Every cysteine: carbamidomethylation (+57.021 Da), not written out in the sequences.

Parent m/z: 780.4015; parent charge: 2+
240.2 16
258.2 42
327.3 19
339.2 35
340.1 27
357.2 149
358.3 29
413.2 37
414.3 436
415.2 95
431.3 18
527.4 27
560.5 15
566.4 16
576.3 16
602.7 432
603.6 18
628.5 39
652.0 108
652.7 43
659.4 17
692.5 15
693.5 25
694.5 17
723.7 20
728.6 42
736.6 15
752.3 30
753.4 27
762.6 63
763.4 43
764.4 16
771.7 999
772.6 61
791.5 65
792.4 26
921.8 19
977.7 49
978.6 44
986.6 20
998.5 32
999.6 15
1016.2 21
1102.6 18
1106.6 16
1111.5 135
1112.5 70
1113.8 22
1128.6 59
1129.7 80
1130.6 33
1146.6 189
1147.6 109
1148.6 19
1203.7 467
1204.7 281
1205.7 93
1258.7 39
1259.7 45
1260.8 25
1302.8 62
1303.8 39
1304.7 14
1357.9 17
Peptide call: QEVPEGEYTIPIGK (confidence 99%)
Modifications: none | Molecular formula: C70H110N16O24 | Theoretical neutral mass: 1558.7879 Da | Precursor error: +0.4 ppm | Share of listed intensity explained: 76% | Protein: Pyruvate dehydrogenase E1 component beta subunit (HNR31_000920, A0A7W0BY17) | Position in protein: 182-195
Annotated peaks: 258.2 = b2 | 339.2 = b3-H2O | 357.2 = b3 | 358.3 = b3 isotope | 414.3 = y4 | 415.2 = y4 isotope | 527.4 = y5 | 602.7 = y11(2+) | 628.5 = y6 | 652.0 = y12(2+) | 752.3 = b7-NH3 | 771.7 = p-H2O(2+) | 791.5 = y7 | 792.4 = y7 isotope | 977.7 = y9 | 1128.6 = b10-H2O | 1129.7 = b10-NH3 | 1130.6 = b10-NH3 isotope | 1146.6 = b10 | 1147.6 = b10 isotope | 1203.7 = y11 | 1204.7 = y11 isotope | 1302.8 = y12 | 1303.8 = y12 isotope

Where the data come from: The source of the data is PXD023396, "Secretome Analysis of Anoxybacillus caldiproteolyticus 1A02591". Sample organism: Thermaerobacillus caldiproteolyticus. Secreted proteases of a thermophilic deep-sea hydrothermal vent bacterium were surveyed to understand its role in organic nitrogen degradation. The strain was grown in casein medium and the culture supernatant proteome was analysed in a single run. Digestion was done with trypsin. Fragmentation: CID; instrument: LTQ Orbitrap Elite. MS2 resolution: low (0.5 m/z tolerance).